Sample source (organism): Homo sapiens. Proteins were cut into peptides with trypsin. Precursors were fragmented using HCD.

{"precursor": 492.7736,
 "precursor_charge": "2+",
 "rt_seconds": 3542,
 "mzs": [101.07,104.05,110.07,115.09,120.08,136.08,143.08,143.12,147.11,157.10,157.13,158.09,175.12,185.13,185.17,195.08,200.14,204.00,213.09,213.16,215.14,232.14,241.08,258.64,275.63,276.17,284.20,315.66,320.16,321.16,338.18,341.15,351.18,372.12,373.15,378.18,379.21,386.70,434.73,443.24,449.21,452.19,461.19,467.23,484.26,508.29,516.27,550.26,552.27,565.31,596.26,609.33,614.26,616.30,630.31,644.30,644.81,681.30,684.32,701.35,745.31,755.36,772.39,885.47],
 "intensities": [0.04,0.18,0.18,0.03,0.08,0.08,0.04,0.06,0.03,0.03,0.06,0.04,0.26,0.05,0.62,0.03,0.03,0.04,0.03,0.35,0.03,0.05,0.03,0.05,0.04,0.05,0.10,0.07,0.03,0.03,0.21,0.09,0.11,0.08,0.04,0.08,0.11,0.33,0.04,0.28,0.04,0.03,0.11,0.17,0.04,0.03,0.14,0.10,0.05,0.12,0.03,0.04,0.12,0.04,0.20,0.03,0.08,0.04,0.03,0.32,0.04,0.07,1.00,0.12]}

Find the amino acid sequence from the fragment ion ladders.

Precursor m/z 492.7736 at 2+ works out to 983.533 Da neutral mass.

Stepping through the y ions from the C-terminus, beginning from water plus a proton (19.018):
y1 175.12: +156.10 = R
y2 232.14: +57.02 = G
y3 379.21: +147.07 = F
y4 516.27: +137.06 = H
y5 630.31: +114.04 = N
y6 701.35: +71.04 = A
y7 772.39: +71.04 = A
y8 885.47: +113.08 = L/I
From the final y ion to the whole peptide (MH+): 99.07 = V

b ladder (N-terminus first), start = proton (1.007):
b2 213.16: +212.15 = a gap, perhaps L/I + V
b3 284.20: +71.04 = A

The matching peptide is VLAANHFGR; 983.530 Da is its calculated mass. The steps do not tell L from I, so the letters chosen there are not shown by the ladders.

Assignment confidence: 0.99
Fragment assignments: 772.39 -> y7, 185.17 -> a2, 213.16 -> b2, 386.70 -> y7++, 701.35 -> y6, 443.24 -> y8++, 175.12 -> y1, 630.31 -> y5, 110.07 -> H immonium, 516.27 -> y4, 885.47 -> y8, 351.18 -> y6++, 379.21 -> y3, 284.20 -> b3, 378.18 -> y7-NH3++, 120.08 -> F immonium, 315.66 -> y5++, 755.36 -> y7-NH3, 157.13 -> internal-LA-CO, 232.14 -> y2, 185.13 -> internal-LA, 258.64 -> y4++, 434.73 -> y8-NH3++, 484.26 -> prec-NH3++, 158.09 -> y1-NH3, 143.08 -> internal-AA, 684.32 -> y6-NH3, 115.09 -> internal-AA-CO